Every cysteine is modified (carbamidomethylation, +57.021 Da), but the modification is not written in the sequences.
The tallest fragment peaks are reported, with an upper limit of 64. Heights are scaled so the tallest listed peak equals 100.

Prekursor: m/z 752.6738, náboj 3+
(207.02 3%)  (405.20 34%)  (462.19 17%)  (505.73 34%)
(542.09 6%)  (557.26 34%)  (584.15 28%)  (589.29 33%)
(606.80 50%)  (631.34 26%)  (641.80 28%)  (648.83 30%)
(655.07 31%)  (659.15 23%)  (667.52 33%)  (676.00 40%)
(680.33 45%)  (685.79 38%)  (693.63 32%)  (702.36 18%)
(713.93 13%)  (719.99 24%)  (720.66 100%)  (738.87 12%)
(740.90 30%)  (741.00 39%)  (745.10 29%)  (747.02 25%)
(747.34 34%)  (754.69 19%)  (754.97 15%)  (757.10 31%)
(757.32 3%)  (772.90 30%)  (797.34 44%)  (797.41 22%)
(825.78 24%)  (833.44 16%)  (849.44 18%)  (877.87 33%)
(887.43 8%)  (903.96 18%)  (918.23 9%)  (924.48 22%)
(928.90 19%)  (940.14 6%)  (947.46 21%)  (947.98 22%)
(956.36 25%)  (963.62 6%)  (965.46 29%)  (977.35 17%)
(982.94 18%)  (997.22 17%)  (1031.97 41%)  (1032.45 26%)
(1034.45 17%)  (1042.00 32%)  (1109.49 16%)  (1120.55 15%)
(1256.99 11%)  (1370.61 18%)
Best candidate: PPPIEESHPYYHEIYNDR - 60%
Ion assignments:
(207.02 3%)[?]  (405.20 34%)[y6++]  (462.19 17%)[?]  (505.73 34%)[?]
(542.09 6%)[?]  (557.26 34%)[?]  (584.15 28%)[?]  (589.29 33%)[?]
(606.80 50%)[?]  (631.34 26%)[?]  (641.80 28%)[?]  (648.83 30%)[?]
(655.07 31%)[?]  (659.15 23%)[?]  (667.52 33%)[?]  (676.00 40%)[?]
(680.33 45%)[y5]  (685.79 38%)[?]  (693.63 32%)[?]  (702.36 18%)[?]
(713.93 13%)[?]  (719.99 24%)[?]  (720.66 100%)[?]  (738.87 12%)[?]
(740.90 30%)[?]  (741.00 39%)[?]  (745.10 29%)[?]  (747.02 25%)[p-NH3+++]
(747.34 34%)[?]  (754.69 19%)[?]  (754.97 15%)[?]  (757.10 31%)[?]
(757.32 3%)[?]  (772.90 30%)[?]  (797.34 44%)[y12++]  (797.41 22%)[?]
(825.78 24%)[?]  (833.44 16%)[?]  (849.44 18%)[?]  (877.87 33%)[?]
(887.43 8%)[b8]  (903.96 18%)[?]  (918.23 9%)[?]  (924.48 22%)[?]
(928.90 19%)[?]  (940.14 6%)[?]  (947.46 21%)[?]  (947.98 22%)[?]
(956.36 25%)[?]  (963.62 6%)[?]  (965.46 29%)[?]  (977.35 17%)[?]
(982.94 18%)[y15++]  (997.22 17%)[?]  (1031.97 41%)[?]  (1032.45 26%)[b17-H2O++]
(1034.45 17%)[?]  (1042.00 32%)[?]  (1109.49 16%)[y8]  (1120.55 15%)[?]
(1256.99 11%)[?]  (1370.61 18%)[?]

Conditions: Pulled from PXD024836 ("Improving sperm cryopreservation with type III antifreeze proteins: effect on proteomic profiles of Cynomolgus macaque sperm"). Protease for the digest: trypsin. Run on timsTOF Pro.